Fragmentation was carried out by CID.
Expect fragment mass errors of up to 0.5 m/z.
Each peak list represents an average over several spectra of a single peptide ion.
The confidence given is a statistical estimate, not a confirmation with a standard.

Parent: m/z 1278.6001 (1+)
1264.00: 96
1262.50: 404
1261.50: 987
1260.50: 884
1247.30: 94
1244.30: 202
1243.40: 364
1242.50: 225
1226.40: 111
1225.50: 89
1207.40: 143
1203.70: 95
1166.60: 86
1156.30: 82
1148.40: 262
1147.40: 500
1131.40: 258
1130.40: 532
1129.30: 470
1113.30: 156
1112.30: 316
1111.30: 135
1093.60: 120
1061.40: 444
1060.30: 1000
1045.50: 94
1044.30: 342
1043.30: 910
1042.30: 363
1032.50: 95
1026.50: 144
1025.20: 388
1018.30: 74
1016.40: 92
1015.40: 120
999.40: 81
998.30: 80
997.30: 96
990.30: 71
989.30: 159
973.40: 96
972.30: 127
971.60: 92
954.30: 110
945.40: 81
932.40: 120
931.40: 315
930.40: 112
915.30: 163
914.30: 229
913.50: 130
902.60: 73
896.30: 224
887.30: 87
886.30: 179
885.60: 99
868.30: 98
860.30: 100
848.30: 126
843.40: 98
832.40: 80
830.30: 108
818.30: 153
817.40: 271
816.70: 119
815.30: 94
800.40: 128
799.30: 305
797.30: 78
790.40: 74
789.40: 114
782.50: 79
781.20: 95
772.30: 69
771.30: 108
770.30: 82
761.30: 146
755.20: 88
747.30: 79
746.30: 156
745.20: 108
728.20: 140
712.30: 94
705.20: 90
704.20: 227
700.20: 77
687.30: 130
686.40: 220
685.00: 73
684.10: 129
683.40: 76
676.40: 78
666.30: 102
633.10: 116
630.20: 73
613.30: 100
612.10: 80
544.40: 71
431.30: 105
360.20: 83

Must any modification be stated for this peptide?
No.

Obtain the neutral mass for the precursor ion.
1277.593 Da = 1 × (m/z − 1.00728).

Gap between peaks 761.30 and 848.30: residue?
Peak-to-peak difference 87.00; matches serine (S), residue mass 87.03.

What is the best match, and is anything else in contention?
APFDSWLNESL
Assignment confidence: 99%

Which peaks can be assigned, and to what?
704.20 = b6, 705.20 = b6 iso1, 761.30 = y6, 789.40 = a7, 799.30 = b7-H2O, 800.40 = b7-H2O iso1, 817.40 = b7, 818.30 = b7 iso1, 830.30 = y7-H2O, 848.30 = y7, 931.40 = b8, 932.40 = b8 iso1, 945.40 = y8-H2O, 1042.30 = b9-H2O, 1060.30 = b9, 1061.40 = b9 iso1, 1129.30 = b10-H2O, 1147.40 = b10, 1148.40 = b10 iso1, 1207.40 = y10, 1260.50 = precursor-H2O, 1261.50 = precursor-NH3

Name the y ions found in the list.
y6, y7 and y10.

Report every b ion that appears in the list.
b6, b7, b8, b9 and b10.

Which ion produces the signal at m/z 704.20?
m/z 704.20 represents b6, namely the first 6 residues (APFDSW), charge 1+.